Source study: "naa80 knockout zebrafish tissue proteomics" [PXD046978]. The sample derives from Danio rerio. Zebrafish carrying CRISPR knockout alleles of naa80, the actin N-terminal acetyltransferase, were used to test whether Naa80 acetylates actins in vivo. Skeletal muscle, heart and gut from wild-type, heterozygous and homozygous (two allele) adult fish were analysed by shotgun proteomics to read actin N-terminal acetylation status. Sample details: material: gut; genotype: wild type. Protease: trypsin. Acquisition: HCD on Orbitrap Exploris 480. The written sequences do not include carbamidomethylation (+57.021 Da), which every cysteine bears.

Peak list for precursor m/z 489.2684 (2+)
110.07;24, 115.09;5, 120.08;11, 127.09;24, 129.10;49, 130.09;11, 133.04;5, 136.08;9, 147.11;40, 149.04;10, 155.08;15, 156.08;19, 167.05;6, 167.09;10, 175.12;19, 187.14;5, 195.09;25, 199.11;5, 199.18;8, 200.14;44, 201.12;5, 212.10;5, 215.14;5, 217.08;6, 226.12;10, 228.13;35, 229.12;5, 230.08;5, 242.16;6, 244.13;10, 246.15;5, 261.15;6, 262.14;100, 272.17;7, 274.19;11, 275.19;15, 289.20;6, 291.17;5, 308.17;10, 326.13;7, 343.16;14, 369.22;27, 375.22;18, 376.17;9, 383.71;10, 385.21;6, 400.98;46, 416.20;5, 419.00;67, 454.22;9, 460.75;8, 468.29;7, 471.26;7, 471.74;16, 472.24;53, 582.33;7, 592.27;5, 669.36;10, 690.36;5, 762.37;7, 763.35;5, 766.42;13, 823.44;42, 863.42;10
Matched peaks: 175.12 -> y1 +R, 272.17 -> y2 +P, 369.22 -> y3 +P, 468.29 -> y4 +V, 582.33 -> y5 +N, 669.36 -> y6 +S, 766.42 -> y7 +P, 383.71 -> y7++, 823.44 -> y8 +G, 460.75 -> y9++ +P, 155.08 -> b2 +GP, 212.10 -> b3 +G, 592.27 -> b7-NH3, 127.09 -> a2
Proposed sequence: GPGPSNVPPR (90%)
Modified residues: none
Molecular formula: C42H68N14O13
Mass error: +13.5 ppm
Share of listed intensity explained: 19%
Bond coverage: 9 of 9
Precursor neutral mass: 976.522 Da